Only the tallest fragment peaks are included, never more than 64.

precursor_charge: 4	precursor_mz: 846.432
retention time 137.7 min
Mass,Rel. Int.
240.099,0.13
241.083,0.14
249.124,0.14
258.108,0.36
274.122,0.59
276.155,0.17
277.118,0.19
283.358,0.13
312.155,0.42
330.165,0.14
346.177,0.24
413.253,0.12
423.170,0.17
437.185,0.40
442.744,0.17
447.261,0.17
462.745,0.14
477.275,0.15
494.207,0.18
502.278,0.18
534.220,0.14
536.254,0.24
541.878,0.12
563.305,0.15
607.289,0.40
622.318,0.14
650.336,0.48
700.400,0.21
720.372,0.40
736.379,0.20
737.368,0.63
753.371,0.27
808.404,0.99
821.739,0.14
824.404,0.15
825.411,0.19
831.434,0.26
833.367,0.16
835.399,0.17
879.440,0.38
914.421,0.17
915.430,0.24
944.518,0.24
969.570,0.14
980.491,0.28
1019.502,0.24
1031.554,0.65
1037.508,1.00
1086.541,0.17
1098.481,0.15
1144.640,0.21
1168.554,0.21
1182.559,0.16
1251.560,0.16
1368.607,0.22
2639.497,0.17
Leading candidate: AHGATIMAAVGDAVGKM(+15.99)DDLAGGLISLSELHAFK [0.90]
Elemental formula: C147H240N40O47S2
Monoisotopic mass: 3381.7061 Da
Cleavages seen: 10 of 33
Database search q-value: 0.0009
Organism: Dicentrarchus labrax
Peaks accounted for: 502.278 y4, 831.434 y7, 944.518 y8, 1031.554 y9, 1144.640 y10, 276.155 b6++, 753.371 b8, 824.404 b9, 980.491 b11, 914.421 b19++

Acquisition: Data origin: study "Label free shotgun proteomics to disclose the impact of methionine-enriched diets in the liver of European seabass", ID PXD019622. The sample was prepared from Dicentrarchus labrax. Liver protein extracted in urea/thiourea/CHAPS, 2-D cleanup, SP3 preparation, Trypsin/LysC digestion; nanoLC on 50 cm C18 EASY-Spray column coupled to Q Exactive, positive DDA top-10 HCD; TOP3 precursor-intensity label-free quantification. Experimental condition: material: liver; time: 85 days of feeding. Proteolysis: trypsin. The peptides were measured on Q Exactive.